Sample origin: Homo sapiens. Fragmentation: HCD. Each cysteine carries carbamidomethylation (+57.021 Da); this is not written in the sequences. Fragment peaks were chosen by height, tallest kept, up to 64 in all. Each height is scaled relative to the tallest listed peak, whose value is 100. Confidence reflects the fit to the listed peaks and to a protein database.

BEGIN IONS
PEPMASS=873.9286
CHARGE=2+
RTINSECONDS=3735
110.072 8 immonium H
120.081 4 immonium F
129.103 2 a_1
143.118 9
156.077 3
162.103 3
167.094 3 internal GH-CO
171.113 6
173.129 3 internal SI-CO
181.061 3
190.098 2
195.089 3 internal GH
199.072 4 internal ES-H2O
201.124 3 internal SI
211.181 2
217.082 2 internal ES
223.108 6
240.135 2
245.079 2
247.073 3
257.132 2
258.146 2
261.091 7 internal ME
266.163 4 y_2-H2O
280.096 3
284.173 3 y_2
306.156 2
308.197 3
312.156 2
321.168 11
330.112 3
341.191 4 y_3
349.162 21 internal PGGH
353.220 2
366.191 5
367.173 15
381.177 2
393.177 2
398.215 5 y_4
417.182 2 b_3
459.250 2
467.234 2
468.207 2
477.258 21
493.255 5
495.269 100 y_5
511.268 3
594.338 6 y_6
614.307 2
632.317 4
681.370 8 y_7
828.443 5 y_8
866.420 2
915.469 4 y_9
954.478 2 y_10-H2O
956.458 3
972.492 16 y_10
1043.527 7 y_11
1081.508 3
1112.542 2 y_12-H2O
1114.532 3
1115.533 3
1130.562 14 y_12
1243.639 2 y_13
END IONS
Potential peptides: {"(+43.01)-LMESISAGSFSVPGGHK": "almost certain, 99%"}
Formula: C75H119N21O25S
Theoretical neutral mass: 1745.8407 Da
Mass error: +1.1 ppm
Residues the ladder does not order: L1-E3, H16-K17